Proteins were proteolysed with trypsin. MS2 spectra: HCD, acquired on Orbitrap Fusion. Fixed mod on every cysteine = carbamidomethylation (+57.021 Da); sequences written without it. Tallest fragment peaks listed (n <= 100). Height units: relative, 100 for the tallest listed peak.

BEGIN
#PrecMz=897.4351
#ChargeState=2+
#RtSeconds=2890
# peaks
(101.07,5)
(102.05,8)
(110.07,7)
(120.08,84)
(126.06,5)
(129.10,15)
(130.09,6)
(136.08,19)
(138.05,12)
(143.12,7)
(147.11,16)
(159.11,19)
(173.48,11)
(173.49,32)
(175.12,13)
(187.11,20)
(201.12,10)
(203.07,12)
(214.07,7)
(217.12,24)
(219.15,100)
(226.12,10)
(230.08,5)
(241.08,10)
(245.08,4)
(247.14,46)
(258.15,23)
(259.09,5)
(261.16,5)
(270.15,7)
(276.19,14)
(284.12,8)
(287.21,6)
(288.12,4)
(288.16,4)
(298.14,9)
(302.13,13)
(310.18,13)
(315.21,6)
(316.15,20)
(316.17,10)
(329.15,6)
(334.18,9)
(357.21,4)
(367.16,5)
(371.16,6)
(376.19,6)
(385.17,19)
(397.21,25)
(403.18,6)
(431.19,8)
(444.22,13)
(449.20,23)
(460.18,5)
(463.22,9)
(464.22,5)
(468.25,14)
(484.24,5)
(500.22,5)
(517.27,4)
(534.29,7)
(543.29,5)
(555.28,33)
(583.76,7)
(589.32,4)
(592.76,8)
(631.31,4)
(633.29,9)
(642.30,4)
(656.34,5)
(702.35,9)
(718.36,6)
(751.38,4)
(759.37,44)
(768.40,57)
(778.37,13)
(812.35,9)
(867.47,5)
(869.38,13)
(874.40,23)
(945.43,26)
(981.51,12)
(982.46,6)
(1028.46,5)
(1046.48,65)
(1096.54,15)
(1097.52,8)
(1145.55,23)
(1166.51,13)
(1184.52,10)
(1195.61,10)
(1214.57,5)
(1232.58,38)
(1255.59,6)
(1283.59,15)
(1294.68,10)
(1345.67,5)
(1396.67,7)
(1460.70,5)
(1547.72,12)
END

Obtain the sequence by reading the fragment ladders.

Since the precursor at m/z 897.4351 has charge 2+, its neutral mass is 1792.856 Da.

With water plus a proton (19.018) as the starting point, the y ladder from the C-terminus reads:
y1 147.11: +128.09 = K
y2 310.18: +163.07 = Y
y3 397.21: +87.03 = S
y4 468.25: +71.04 = A
y5 555.28: +87.03 = S
y6 702.35: +147.07 = F
y7 759.37: +57.02 = G
y8 874.40: +115.03 = D
y9 945.43: +71.03 = A
y10 1046.48: +101.05 = T
y11 1145.55: +99.07 = V
y12 1232.58: +87.03 = S
y13 1345.67: +113.09 = L/I
y14 1460.70: +115.03 = D
y15 1547.72: +87.02 = S
Mass difference, last y ion to MH+: 246.14 = a gap that could be F + V

b ladder as read from the N-terminus, with a proton (1.007) as the base:
b2 247.14: +246.13 = a gap that could be F + V
b3 334.18: +87.04 = S
b4 449.20: +115.02 = D

Combined: <gap 246.13>SDLSVTADGFSASYK. These steps give only the mass of each gap. L is written for L/I.

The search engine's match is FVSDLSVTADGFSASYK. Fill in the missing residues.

246.13: FV, 246.137 by calculation
Total: 1792.852 Da calculated, 1792.856 Da from the precursor.

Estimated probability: 99%
Fragment matches: immonium F = 120.08, y1-H2O = 129.10, y1-NH3 = 130.09, immonium Y = 136.08, y1 = 147.11, int(VS-CO) = 159.11, int(VS) = 187.11, int(LS) = 201.12, int(SD) = 203.07, a2 = 219.15, b2 = 247.14, int(SVT-H2O) = 270.15, int(VSD-H2O) = 284.12, int(TAD) = 288.12, int(SVT) = 288.16, int(SDL-H2O) = 298.14, int(VSD) = 302.13, y2 = 310.18, int(SDL) = 316.15, b3-H2O = 316.17, b3 = 334.18, y3 = 397.21, int(SDLS) = 403.18, b4-H2O = 431.19, b4 = 449.20, y9-H2O++ = 464.22, y4 = 468.25, y5 = 555.28, b6-H2O = 631.31, y6 = 702.35, y7 = 759.37, y8 = 874.40, y9 = 945.43, y10-H2O = 1028.46, y10 = 1046.48, y11 = 1145.55, y12-H2O = 1214.57, y12 = 1232.58, y13 = 1345.67, y14 = 1460.70, y15 = 1547.72